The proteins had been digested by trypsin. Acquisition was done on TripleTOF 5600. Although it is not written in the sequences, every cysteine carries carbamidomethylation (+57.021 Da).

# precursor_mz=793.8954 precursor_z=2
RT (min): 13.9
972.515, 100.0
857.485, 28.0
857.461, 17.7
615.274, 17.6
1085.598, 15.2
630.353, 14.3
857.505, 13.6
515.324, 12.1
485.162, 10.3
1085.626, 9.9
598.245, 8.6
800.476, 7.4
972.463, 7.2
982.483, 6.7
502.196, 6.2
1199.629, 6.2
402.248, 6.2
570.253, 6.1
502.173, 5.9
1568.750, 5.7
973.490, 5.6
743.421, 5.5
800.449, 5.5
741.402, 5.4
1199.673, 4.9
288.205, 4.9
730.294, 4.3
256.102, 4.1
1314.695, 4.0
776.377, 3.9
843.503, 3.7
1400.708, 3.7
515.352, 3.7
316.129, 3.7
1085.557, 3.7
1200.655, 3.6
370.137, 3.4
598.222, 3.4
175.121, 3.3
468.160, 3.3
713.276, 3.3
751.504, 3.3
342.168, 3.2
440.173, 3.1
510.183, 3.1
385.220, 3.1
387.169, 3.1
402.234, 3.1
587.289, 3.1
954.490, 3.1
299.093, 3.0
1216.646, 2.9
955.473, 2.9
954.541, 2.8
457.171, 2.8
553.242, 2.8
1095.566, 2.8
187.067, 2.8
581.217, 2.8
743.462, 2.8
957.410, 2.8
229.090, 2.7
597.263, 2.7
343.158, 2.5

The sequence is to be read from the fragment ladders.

Precursor m/z = 793.8954, charge = 2+, neutral mass = 1585.776 Da.

Start at 19.018 (water plus a proton) and follow the y series from the C-terminus:
y1 175.121: +156.103 = R
y2 288.205: +113.084 = L/I
y3 402.248: +114.043 = N
y4 515.324: +113.076 = L/I
y5 630.353: +115.029 = D
y7 800.449: +170.096 = a gap that may be A + V, or G + L/I (this step gives no order)
y8 857.485: +57.036 = G
y9 972.515: +115.030 = D
y10 1085.598: +113.083 = L/I
y11 1199.629: +114.031 = N
y13 1400.708: +201.079 = a gap that may be N + S (this step gives no order)
The gap from the last y ion to the whole peptide (MH+) is 186.08, which corresponds to a gap that may be W, or A + D, or E + G (this step gives no order)

b ladder (N-terminus first), start = proton (1.007):
b? 502.196: +501.189 = a gap, left open
b? 615.274: +113.078 = L/I
b? 730.294: +115.020 = D
b? 957.410: +227.116 = a gap that may be L/I + N, or Q + V (this step gives no order)

So far the sequence reads [186.08][201.079]NLDG[170.096]DLNLR, with masses in place of the unread parts. L stands for leucine or isoleucine, which have the same mass.

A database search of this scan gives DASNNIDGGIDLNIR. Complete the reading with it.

Gap 186.08 -> DA (186.064)
Gap 201.079 -> SN (201.075)
Gap 170.096 -> GI (170.106)
The peptide's calculated mass is 1585.770 Da.

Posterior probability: 99%
Assignments:
ion	m/z
y1	175.121
y2	288.205
y3	402.248
y4	515.324
y5	630.353
y7	800.449
y8	857.485
y9	972.515
y10	1085.598
y11	1199.629
y13	1400.708
b5	502.196
b6	615.274
b7	730.294
b10	957.410
y3-NH3	385.220
y9-H2O	954.490
y9-NH3	955.473
b4-H2O	370.137
b5-NH3	485.162
b6-H2O	597.263
b6-NH3	598.245
b7-NH3	713.276